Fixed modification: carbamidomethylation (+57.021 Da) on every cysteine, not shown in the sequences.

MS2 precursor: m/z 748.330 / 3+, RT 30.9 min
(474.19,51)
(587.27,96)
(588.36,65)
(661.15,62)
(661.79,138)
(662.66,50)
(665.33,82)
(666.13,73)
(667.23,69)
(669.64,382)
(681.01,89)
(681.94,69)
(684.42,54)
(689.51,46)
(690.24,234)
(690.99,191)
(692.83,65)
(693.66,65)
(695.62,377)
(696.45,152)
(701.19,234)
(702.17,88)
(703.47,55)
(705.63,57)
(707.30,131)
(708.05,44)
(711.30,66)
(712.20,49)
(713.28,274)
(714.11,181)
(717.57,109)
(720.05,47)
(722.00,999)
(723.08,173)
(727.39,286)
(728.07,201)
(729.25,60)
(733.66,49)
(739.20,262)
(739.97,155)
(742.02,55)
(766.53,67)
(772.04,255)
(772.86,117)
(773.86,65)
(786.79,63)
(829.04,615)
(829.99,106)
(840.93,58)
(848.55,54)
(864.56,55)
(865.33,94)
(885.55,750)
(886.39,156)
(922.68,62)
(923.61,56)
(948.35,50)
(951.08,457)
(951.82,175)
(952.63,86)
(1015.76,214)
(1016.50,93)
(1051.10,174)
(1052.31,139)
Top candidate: AAAEMLNYGGTGMSVMEMSHR
Confidence in the match: 0.90
Modified residues: none; Matched intensity: 36%; Bond coverage: 9 of 20; Protein match: Phosphoserine aminotransferase (serC, A0AAC9W1M2); Order taken from the database: G10-V15, M16-R21
Fragment assignments:
- 474.19: b5
- 587.27: b6
- 661.79: y12^2+
- 690.24: y13^2+
- 701.19: b7 or y19^3+
- 727.39: b15^2+
- 772.04: y14^2+
- 829.04: y15^2+
- 864.56: b8
- 885.55: y16^2+
- 951.08: y17^2+
- 1015.76: y18^2+
- 1051.10: y19^2+

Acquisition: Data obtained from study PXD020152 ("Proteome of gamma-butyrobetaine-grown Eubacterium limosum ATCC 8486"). Sample from Eubacterium limosum. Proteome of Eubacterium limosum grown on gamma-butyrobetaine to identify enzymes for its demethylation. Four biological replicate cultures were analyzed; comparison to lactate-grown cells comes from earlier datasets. The proteins had been digested by trypsin. Note that the instrument was Orbitrap Fusion. Fragment m/z values are accurate only to about 0.5.